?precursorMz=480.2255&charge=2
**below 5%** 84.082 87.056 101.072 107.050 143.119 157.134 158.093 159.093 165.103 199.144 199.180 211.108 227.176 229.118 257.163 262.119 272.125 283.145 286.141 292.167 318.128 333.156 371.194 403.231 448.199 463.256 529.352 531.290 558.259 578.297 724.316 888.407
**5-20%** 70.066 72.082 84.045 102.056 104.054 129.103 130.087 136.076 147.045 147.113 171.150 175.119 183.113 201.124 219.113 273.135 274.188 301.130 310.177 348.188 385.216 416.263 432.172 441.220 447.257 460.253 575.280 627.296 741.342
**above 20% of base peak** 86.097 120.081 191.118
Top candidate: AFNWMYK, confident, 99%
Molecular formula: C47H62N10O10S | Calculated mass: 958.4371 Da | Backbone bonds with an ion: 6 of 6 | Source protein: Aminotransferase class V domain-containing protein (SMACR_07302, A0A8S8ZNT8) | Position in protein: 408-414 | Species: Sordaria macrospora | Observed mass: 958.436 Da | Stretches of unproven order: none
Peak annotations:
- 147.113: y1
- 310.177: y2
- 441.220: y3
- 627.296: y4
- 741.342: y5
- 888.407: y6
- 219.113: b2
- 333.156: b3
- 129.103: y1-H2O
- 130.087: y1-NH3
- 292.167: y2-H2O
- 724.316: y5-NH3
- 191.118: a2
- 262.119: internal-FN
- 273.135: internal-NW-CO
- 301.130: internal-NW
- 318.128: internal-WM
- 432.172: internal-NWM
- 448.199: internal-FNW
- 84.082: K-NH3 immonium
- 87.056: N immonium
- 104.054: M immonium
- 120.081: F immonium
- 136.076: Y immonium
- 159.093: W immonium

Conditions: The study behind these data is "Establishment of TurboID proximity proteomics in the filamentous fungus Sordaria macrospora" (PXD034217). The sample was sourced from Sordaria macrospora. Conditions of this sample: material: mycelium; medium: Sordaria Westergaard's medium with 50 nM biotin and 40 mg/L arginine; time: 4 days growth; treatment: biotin boost 10 µM, 30 min; extract: biotin affinity purification (Strep-Tactin). Digestion protease: trypsin. The mass spectrometer was Q Exactive HF. The software merged each recognised isotope cluster into one peak at charge 1.